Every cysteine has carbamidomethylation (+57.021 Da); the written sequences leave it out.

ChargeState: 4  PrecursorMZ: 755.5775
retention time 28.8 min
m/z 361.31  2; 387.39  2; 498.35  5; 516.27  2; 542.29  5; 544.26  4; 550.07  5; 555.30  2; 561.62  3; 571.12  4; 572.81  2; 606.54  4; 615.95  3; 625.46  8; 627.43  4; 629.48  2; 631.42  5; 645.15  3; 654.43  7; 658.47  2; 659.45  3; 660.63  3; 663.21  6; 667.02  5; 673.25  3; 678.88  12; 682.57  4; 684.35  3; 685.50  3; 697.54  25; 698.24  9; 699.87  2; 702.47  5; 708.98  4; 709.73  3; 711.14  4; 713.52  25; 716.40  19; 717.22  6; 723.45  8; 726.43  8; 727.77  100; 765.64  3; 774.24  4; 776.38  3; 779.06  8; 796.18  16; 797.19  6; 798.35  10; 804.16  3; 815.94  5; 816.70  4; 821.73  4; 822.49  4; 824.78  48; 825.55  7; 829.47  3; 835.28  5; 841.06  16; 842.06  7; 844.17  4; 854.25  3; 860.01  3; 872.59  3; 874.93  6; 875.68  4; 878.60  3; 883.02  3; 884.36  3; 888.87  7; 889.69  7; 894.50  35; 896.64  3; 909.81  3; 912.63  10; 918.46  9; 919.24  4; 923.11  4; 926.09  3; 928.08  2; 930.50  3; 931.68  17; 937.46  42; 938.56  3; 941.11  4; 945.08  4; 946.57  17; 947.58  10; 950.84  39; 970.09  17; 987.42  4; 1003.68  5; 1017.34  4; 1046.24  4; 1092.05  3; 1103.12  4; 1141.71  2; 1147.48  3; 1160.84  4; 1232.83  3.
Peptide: no peptide assigned
Measured neutral mass: 3018.281 Da

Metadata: The sample under study is from Homo sapiens. Experimental condition: material: cerebrospinal fluid; clinical group: pneumococcal meningitis; time: hospital admission, before antibiotics. Proteolytic enzyme: trypsin. Mass spectrometer: LTQ Orbitrap. Fragmentation method: CID. The fragment scans are low resolution (about ±0.5 m/z).